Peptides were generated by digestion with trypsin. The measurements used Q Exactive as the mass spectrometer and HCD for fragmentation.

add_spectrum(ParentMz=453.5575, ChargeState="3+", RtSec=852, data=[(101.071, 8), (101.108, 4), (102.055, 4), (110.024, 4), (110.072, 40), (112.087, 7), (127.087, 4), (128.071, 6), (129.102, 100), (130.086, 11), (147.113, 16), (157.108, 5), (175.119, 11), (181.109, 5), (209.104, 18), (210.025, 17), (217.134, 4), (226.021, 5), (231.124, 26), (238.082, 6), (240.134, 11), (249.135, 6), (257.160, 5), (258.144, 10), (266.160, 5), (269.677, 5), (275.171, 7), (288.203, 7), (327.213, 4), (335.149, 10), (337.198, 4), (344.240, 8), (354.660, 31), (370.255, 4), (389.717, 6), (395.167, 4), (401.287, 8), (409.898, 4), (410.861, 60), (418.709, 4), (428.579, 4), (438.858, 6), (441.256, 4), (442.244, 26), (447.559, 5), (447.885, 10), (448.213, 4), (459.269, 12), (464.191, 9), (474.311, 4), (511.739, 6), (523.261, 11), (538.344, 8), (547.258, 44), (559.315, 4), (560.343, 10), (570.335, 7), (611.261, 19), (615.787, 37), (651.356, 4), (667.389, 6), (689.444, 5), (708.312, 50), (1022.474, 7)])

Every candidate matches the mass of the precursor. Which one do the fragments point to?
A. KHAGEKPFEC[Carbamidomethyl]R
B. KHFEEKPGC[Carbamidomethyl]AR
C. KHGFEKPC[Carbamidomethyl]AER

Answer: A (KHAGEKPFEC[Carbamidomethyl]R). Per candidate, the matched b and y ions number 15 for A, 4 for B and 4 for C.

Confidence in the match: near certain, 99%
What each peak is:
410.861	y10+++
708.312	y5+
547.258	y9++
110.072	imm H
615.787	y10++
354.660	y5++
611.261	y4+
175.119	y1+
523.261	b5+
447.885	p-NH3+++
335.149	y2+
464.191	y3+
112.087	imm R-NH3
1022.474	y8+
511.739	y8++
249.135	b2-NH3+
266.160	b2+
157.108	y1-H2O+
447.559	p-H2O+++
418.709	y6++
395.167	internal HAGE
651.356	b6+
337.198	b3+
101.108	a1+
102.055	imm E